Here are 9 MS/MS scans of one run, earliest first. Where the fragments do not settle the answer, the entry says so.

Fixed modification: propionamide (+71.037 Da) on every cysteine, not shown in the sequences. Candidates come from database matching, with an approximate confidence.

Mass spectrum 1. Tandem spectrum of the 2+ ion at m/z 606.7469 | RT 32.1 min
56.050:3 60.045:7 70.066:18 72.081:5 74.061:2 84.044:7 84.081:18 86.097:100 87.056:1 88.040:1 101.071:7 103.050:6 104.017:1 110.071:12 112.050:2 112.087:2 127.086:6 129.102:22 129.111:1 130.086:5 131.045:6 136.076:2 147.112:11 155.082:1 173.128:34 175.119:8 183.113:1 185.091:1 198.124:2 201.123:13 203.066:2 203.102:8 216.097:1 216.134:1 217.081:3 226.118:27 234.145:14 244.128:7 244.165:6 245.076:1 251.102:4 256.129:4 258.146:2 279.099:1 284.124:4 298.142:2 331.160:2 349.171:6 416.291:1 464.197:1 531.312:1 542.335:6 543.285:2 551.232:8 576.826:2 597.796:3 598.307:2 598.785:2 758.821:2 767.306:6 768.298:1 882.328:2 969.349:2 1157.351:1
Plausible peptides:
  (carb)-SLSDSESDDSK (90%)
Error: +0.2 ppm
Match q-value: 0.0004
Taxon: Homo sapiens
Ion assignments: 147.112 y(1); 234.145 y(2); 349.171 y(3); 464.197 y(4); 551.232 y(5); 767.306 y(7); 882.328 y(8); 131.045 b(1); 244.128 b(2); 331.160 b(3); 129.102 y(1)-H2O; 130.086 y(1)-NH3; 226.118 b(2)-H2O; 103.050 a(1); 216.134 a(2); 173.128 int. LS-CO; 183.113 int. LS-H2O; 201.123 int. LS; 203.066 int. SD; 217.081 int. SE; 60.045 S immonium; 84.044 E-H2O immonium; 84.081 K-NH3 immonium; 86.097 L/I immonium; 88.040 D immonium

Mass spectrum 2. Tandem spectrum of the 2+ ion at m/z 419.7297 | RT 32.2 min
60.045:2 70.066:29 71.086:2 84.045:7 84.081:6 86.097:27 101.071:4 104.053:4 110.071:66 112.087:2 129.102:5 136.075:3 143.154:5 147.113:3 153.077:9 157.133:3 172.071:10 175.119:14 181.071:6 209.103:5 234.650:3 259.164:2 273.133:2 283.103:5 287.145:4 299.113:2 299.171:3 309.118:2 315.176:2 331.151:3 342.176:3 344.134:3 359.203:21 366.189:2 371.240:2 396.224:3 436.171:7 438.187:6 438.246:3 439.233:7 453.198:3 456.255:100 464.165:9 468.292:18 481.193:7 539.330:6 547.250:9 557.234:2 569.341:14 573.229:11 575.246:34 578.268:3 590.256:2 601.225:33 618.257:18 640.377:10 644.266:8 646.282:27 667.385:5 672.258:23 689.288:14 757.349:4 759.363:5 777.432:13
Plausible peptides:
  (carb)-QQAPPVR (40%)
Ion assignments: 175.119 y(1); 371.240 y(3); 468.292 y(4); 234.650 y(4)(2+); 539.330 y(5); 667.385 y(6); 172.071 b(1); 283.103 b(2)-NH3; 70.066 P immonium; 84.045 Q-NH3 immonium; 101.071 Q immonium; 112.087 R-NH3 immonium

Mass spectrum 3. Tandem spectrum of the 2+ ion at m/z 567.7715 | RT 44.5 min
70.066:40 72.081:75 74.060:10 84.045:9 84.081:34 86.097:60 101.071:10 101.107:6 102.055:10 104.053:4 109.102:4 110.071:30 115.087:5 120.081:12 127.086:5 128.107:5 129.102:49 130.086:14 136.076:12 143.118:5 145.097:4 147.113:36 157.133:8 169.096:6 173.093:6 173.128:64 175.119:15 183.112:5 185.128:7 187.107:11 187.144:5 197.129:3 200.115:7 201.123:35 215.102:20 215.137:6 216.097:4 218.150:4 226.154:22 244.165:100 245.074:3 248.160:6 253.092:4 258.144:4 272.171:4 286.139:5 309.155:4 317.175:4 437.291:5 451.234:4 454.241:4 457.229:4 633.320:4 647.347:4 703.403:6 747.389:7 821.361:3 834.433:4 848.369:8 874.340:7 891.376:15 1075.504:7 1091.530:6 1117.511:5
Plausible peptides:
  (carb)-RPFGTCDPK (35%)
Ion assignments: 147.113 y(1); 244.165 y(2); 200.115 b(1); 891.376 b(7); 129.102 y(1)-H2O; 130.086 y(1)-NH3; 226.154 y(2)-H2O; 821.361 y(7)-NH3; 874.340 b(7)-NH3; 70.066 P immonium; 74.060 T immonium; 84.081 K-NH3 immonium; 101.107 K immonium; 120.081 F immonium

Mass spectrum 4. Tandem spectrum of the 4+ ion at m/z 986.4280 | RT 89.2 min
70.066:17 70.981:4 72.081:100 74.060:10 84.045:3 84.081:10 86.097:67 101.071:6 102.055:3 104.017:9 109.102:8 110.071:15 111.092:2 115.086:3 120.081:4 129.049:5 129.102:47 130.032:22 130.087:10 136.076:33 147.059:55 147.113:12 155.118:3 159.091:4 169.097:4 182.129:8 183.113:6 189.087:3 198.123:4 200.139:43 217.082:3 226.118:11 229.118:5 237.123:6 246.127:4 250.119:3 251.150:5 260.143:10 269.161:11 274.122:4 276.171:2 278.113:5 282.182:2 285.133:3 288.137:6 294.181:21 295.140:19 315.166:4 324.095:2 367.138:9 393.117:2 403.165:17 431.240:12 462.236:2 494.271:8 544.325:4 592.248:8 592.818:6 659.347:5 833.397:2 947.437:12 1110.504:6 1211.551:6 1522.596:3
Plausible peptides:
  AKS(ph)PQPPVEEEDEHFDDTVVCLDTYNCDLHFK (85%)
Error: +0.7 ppm
Taxon: Homo sapiens
Ion assignments: 147.113 y(1); 74.060 y(1)(2+); 294.181 y(2); 431.240 y(3); 544.325 y(4); 659.347 y(5); 833.397 y(6); 947.437 y(7); 1110.504 y(8); 1211.551 y(9); 200.139 b(2); 367.138 b(3); 592.248 b(5); 129.102 y(1)-H2O; 130.087 y(1)-NH3; 276.171 y(2)-H2O; 182.129 b(2)-H2O; 183.113 b(2)-NH3; 269.161 b(3)-H3PO4; 494.271 b(5)-H3PO4; 189.087 int. DT-CO; 198.123 int. PQ-CO; 217.082 int. DT; 226.118 int. PQ; 229.118 int. VE; 246.127 int. VC-CO; 250.119 int. YN-CO; 251.150 int. LH; 260.143 int. CL-CO; 274.122 int. VC; 278.113 int. YN; 285.133 int. HF; 288.137 int. CL; 393.117 int. S(ph)PQ; 403.165 int. CLD; 70.066 P immonium; 72.081 V immonium; 84.045 E-H2O immonium; 84.081 K-NH3 immonium; 86.097 L/I immonium; 101.071 Q immonium; 102.055 E immonium; 110.071 H immonium; 120.081 F immonium; 136.076 Y immonium

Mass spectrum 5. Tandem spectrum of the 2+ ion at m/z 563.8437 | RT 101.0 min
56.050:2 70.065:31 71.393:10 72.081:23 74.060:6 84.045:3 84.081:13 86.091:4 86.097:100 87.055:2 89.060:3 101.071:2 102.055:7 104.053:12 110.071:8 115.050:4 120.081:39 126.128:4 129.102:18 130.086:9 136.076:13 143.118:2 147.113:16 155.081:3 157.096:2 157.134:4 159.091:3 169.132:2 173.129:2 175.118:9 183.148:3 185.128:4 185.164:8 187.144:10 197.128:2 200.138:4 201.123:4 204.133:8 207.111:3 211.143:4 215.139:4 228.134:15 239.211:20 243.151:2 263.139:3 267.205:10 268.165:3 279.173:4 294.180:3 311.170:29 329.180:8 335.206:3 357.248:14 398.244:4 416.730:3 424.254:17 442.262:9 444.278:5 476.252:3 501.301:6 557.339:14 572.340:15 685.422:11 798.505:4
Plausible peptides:
  (carb)-ALTLIAGSPLK (85%)
Error: -2.6 ppm
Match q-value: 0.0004
Taxon: Homo sapiens
Ion assignments: 147.113 y(1); 357.248 y(3); 444.278 y(4); 501.301 y(5); 572.340 y(6); 685.422 y(7); 798.505 y(8); 115.050 b(1); 228.134 b(2); 329.180 b(3); 442.262 b(4); 129.102 y(1)-H2O; 130.086 y(1)-NH3; 311.170 b(3)-H2O; 424.254 b(4)-H2O; 87.055 a(1); 200.138 a(2); 157.134 int. IA-CO; 183.148 int. PL-CO; 185.128 int. IA; 187.144 int. LT-CO; 197.128 int. LT-H2O; 211.143 int. PL; 215.139 int. LT; 70.065 P immonium; 74.060 T immonium; 84.081 K-NH3 immonium; 86.097 L/I immonium

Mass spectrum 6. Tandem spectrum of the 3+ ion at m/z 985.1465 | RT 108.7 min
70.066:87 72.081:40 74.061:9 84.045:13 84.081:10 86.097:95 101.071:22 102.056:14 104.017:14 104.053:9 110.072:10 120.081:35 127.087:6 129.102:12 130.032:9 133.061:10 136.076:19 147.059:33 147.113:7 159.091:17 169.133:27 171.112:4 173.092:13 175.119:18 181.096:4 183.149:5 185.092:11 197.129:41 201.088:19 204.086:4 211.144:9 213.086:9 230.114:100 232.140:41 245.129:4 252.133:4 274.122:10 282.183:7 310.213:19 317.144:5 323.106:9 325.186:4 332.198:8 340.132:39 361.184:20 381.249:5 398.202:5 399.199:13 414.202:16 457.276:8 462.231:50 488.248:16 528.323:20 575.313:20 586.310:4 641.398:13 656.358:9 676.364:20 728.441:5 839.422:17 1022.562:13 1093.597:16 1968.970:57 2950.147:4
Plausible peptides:
  PVIFALSNPTAQAECTAEEAYTLTEGR (99%)
Error: +0.1 ppm
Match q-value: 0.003
Taxon: Homo sapiens
Ion assignments: 175.119 y(1); 232.140 y(2); 361.184 y(3); 181.096 y(3)(2+); 462.231 y(4); 575.313 y(5); 676.364 y(6); 839.422 y(7); 197.129 b(2); 310.213 b(3); 457.276 b(4); 528.323 b(5); 641.398 b(6); 728.441 b(7); 1022.562 b(10)-H2O; 1093.597 b(11)-H2O; 169.133 a(2); 173.092 int. TA; 201.088 int. AE; 332.198 int. IFA; 398.202 int. PTAQ; 70.066 P immonium; 72.081 V immonium; 74.061 T immonium; 84.045 E-H2O immonium; 86.097 L/I immonium; 101.071 Q immonium; 102.056 E immonium; 120.081 F immonium; 136.076 Y immonium

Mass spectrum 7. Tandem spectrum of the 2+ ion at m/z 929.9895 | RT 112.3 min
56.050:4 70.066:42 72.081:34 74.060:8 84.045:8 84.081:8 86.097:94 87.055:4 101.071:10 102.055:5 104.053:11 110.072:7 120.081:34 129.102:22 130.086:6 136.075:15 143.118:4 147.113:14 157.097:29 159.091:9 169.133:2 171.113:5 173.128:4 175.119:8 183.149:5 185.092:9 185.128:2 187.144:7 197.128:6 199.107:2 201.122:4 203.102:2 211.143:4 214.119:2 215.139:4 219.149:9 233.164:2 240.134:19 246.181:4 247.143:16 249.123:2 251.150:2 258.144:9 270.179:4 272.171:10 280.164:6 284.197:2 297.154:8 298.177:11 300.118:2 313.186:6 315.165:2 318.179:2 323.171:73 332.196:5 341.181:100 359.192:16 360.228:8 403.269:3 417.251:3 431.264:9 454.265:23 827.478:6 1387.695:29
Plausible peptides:
  (carb)-LTTLPSDFCGLTHLVK (40%)
Ion assignments: 147.113 y(1); 246.181 y(2); 1387.695 y(12); 157.097 b(1); 258.144 b(2); 359.192 b(3); 130.086 y(1)-NH3; 240.134 b(2)-H2O; 341.181 b(3)-H2O; 454.265 b(4)-H2O; 129.102 a(1); 143.118 int. GL-CO; 171.113 int. GL; 183.149 int. LP-CO; 185.092 int. PS; 187.144 int. TL-CO; 197.128 int. TL-H2O; 203.102 int. TT; 211.143 int. LP; 215.139 int. TL; 251.150 int. HL; 280.164 int. LPS-H2O; 298.177 int. LPS; 300.118 int. PSD; 70.066 P immonium; 72.081 V immonium; 74.060 T immonium; 84.081 K-NH3 immonium; 86.097 L/I immonium; 110.072 H immonium; 120.081 F immonium

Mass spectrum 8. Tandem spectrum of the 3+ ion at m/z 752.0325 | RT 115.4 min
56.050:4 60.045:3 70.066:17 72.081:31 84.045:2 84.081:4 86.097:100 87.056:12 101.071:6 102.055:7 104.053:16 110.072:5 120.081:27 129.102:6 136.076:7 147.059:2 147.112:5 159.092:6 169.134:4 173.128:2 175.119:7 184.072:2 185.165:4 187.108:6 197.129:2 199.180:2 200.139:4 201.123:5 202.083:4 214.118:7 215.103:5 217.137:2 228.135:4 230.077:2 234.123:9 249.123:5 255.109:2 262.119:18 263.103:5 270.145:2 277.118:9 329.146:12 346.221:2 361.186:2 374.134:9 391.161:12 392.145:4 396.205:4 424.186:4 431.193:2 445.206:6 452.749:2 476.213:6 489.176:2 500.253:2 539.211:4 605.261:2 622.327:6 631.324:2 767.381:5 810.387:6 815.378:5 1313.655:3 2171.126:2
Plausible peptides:
  VPSTETEALASNLMGMFEK(carb)R (40%)
Ion assignments: 175.119 y(1); 346.221 y(2); 622.327 y(4); 810.387 y(6); 197.129 b(2); 815.378 b(8); 1313.655 b(13); 169.134 a(2); 184.072 int. SN-H2O; 200.139 int. NL-CO; 202.083 int. SN; 228.135 int. NL; 249.123 int. FE-CO; 277.118 int. FE; 60.045 S immonium; 70.066 P immonium; 72.081 V immonium; 84.045 E-H2O immonium; 86.097 L/I immonium; 87.056 N immonium; 102.055 E immonium; 104.053 M immonium; 120.081 F immonium

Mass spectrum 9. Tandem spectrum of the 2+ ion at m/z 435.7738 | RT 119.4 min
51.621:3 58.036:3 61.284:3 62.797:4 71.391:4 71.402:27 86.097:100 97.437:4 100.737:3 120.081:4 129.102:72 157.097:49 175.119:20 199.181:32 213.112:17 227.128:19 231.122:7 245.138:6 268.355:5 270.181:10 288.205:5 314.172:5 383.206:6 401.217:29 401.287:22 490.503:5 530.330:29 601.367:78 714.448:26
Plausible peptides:
  GVIAEILR (99%)
Error: -0.5 ppm
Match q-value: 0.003
Taxon: Homo sapiens
Specificity: one end was not made by the enzyme
Ion assignments: 175.119 y(1); 288.205 y(2); 401.287 y(3); 530.330 y(4); 601.367 y(5); 714.448 y(6); 157.097 b(2); 270.181 b(3); 129.102 a(2); 314.172 int. IAE; 86.097 L/I immonium

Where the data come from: The sample material stems from Homo sapiens. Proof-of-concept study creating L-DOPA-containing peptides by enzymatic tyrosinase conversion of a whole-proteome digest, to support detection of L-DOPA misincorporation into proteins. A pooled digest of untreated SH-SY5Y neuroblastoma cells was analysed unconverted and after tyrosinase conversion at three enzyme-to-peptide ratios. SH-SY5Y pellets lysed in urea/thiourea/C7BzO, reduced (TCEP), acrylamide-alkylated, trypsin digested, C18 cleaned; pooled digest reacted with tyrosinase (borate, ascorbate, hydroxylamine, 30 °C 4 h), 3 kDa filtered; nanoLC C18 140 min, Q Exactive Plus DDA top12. Recorded for this sample: strain: SH-SY5Y; material: cell lysate tryptic digest (pooled, untreated cells); treatment: none (unconverted control digest); dose: none. Digestion enzyme: trypsin.